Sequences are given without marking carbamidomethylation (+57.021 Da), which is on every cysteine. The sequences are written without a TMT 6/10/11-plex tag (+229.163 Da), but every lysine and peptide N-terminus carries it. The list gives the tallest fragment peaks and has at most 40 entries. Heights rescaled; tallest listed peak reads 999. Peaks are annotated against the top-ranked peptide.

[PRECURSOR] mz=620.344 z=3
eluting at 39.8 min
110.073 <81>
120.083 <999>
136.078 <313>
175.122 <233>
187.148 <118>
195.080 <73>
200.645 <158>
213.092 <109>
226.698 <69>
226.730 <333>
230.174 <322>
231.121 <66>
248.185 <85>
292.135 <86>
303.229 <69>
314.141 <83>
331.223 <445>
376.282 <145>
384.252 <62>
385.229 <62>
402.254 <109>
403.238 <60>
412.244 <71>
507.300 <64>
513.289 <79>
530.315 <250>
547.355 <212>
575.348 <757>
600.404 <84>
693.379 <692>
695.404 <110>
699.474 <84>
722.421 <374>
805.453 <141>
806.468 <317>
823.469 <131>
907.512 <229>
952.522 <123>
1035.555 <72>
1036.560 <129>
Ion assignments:
120.08: imm(F)
136.08: imm(Y)
175.12: y1
230.17: whole tag
292.14: int YQ
303.23: a1
331.22: b1
385.23: y3-NH3
402.25: y3
513.29: y4-NH3
530.32: y4
547.36: a3
575.35: b3
693.38: y5
722.42: b4
805.45: b5-H2O
806.47: y6
823.47: b5
907.51: y7
952.52: b6
1035.56: b7-H2O
1036.56: y8
Candidate: TPFFTETLYQNLR (prob. 99%)
PTMs: only the fixed ones
Molecular formula: C84[13C]4H132N19[15N]O24
Theoretical neutral mass: 1857.9828 Da
Bond coverage: 10 of 12
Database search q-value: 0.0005
Measured neutral mass: 1858.010 Da
Cleavage: one end was not made by the enzyme
Residues whose order the peaks leave open: P2-F3, N11-L12

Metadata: The sample originates from Arabidopsis thaliana. Experimental condition: material: whole seedlings. The enzyme used for digestion was trypsin. For these measurements the instrument was Q Exactive and fragmentation was done by HCD.